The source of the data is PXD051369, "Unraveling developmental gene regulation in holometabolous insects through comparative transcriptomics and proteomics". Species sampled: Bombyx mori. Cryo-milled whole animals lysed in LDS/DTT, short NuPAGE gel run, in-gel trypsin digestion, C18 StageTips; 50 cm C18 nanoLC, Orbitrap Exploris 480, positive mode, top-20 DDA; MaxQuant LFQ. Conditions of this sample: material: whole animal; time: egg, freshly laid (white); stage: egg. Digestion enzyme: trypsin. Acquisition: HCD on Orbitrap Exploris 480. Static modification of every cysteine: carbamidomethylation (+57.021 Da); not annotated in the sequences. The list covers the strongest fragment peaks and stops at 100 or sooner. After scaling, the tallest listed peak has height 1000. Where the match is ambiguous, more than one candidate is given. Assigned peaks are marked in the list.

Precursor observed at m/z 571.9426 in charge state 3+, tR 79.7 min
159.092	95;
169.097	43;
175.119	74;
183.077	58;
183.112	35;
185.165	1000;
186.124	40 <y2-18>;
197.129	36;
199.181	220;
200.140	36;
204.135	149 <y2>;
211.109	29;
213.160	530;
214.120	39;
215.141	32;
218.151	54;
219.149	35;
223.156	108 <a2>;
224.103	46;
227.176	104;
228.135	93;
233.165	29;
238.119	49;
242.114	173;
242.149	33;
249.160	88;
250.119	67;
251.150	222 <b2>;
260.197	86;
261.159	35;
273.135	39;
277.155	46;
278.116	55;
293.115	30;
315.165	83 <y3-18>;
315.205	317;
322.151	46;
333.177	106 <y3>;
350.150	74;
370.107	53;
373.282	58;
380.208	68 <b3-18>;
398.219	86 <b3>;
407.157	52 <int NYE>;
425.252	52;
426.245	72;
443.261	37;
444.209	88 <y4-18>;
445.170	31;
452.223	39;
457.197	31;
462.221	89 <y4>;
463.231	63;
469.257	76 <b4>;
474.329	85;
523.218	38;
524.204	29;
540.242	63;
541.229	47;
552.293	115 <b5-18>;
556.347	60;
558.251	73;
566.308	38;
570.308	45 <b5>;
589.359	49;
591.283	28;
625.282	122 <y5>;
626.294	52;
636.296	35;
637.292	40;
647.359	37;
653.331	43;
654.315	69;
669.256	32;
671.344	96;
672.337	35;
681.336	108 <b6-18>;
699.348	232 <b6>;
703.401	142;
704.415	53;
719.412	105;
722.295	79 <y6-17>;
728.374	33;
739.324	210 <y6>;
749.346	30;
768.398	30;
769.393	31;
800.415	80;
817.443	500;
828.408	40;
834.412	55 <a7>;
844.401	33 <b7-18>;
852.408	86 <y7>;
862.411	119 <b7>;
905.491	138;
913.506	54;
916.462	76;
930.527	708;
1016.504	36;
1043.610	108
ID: HLFATEYLNYEEGK
Probability correct: 0.99
Precursor error: +0.8 ppm; Explained intensity: 25%; Bonds covered: 11 of 13; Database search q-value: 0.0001